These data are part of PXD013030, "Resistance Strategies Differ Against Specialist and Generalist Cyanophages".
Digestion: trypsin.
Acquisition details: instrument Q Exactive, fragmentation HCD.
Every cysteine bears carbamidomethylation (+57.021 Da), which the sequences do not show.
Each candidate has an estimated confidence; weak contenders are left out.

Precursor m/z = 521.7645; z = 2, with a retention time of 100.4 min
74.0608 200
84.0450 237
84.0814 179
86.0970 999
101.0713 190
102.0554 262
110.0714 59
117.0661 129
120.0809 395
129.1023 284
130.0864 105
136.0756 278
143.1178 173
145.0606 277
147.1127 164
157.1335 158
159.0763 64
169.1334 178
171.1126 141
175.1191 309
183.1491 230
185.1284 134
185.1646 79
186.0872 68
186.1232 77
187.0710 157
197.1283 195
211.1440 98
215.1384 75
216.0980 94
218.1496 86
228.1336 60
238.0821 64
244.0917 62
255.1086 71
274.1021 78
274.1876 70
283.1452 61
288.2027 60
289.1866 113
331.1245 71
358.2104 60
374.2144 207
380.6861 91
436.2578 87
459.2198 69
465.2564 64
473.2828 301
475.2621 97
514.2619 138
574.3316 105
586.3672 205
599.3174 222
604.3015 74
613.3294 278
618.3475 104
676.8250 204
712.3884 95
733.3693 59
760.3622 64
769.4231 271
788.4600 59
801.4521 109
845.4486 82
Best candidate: SGEGIYFAAK
ID confidence: secure, 99%
Mods: none; Share of listed intensity explained: 44%; Observed mass: 1041.514 Da; Peptide ends: one end was not made by the enzyme
Explained peaks:
84.0450 immonium E-18
84.0814 immonium K-17
86.0970 immonium L/I
102.0554 immonium E
117.0661 a2
120.0809 immonium F
129.1023 y1-18
130.0864 y1-17
136.0756 immonium Y
145.0606 b2
147.1127 y1
218.1496 y2
244.0917 int(GEG)
274.1021 b3
289.1866 y3
331.1245 b4
436.2578 y4
599.3174 y5
769.4231 y7